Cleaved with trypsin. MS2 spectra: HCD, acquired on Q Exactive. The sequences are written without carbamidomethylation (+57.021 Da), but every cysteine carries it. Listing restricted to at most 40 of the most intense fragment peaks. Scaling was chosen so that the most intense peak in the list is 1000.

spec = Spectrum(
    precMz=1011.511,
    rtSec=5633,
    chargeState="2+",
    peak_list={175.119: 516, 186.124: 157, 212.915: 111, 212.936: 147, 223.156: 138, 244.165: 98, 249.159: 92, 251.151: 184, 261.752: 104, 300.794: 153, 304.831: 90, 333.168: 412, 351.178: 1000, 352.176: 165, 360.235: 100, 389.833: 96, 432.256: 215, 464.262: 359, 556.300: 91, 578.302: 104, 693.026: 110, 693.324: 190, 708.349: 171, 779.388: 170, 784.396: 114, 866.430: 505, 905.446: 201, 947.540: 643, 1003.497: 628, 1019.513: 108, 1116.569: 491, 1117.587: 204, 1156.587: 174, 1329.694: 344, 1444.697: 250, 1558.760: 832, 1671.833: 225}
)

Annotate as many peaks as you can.
y1 = 175.119, a2 = 186.124, internal HI-28 = 223.156, internal HI = 251.151, b3-18 = 333.168, b3 = 351.178, y4 = 432.256, b4 = 464.262, b5 = 578.302, b6 = 693.324, y8 = 866.430, y9 = 1003.497, b9 = 1019.513, y10 = 1116.569, b10 = 1156.587, y12 = 1329.694, y13 = 1444.697, y14 = 1558.760, y15 = 1671.833

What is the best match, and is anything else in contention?
NVHINDNVLHSAFEVGTR, 0.99

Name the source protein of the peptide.
GDP-L-fucose synthase (Gfus, G3V762), residues 90 to 107.

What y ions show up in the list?
y1, y4, y8, y9, y10, y12, y13, y14 and y15.

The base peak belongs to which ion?
Peak at m/z 351.178, assigned b3: the first 3 residues (NVH), charge 1+.